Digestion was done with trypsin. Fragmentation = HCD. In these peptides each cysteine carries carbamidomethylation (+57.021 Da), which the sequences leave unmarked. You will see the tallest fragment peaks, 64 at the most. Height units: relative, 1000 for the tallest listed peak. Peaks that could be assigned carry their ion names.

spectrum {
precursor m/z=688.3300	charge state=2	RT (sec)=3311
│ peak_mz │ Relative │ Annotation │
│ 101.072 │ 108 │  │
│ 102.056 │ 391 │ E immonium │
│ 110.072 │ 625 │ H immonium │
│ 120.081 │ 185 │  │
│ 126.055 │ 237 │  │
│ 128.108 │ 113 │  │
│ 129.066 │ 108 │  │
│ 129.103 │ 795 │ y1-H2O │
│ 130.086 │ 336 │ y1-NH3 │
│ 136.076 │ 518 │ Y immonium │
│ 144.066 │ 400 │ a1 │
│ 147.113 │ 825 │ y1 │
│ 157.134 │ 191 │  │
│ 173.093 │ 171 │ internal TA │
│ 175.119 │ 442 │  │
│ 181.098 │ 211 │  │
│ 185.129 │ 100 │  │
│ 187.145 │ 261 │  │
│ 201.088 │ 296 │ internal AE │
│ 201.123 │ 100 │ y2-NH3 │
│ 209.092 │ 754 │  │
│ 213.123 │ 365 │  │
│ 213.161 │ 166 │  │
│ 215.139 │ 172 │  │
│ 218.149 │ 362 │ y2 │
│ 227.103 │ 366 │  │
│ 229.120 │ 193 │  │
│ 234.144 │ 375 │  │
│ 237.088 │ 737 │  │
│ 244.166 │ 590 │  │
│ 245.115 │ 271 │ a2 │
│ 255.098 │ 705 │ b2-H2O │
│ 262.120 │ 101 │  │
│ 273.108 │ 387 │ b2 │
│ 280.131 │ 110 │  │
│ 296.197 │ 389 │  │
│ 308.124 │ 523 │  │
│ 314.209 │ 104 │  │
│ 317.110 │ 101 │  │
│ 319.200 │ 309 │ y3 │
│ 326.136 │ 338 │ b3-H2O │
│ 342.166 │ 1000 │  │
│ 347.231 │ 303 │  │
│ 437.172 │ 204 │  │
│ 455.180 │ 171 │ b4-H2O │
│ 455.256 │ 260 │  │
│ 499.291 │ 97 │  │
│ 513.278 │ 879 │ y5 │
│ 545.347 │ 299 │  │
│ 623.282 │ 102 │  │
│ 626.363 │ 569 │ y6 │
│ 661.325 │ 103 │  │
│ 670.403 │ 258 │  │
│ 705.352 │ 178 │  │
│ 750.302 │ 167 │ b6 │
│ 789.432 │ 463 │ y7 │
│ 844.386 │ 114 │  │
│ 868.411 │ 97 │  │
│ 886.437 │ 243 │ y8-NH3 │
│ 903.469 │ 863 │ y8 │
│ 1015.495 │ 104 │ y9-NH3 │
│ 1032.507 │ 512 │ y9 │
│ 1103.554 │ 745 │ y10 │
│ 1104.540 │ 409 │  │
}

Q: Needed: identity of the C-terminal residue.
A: K (lysine).

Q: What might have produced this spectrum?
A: [Acetyl]-ETAENYLGHTAK (confident)

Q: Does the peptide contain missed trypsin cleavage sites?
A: There are none.

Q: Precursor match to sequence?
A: The theoretical m/z is 688.3281, which gives an error of +2.8 ppm.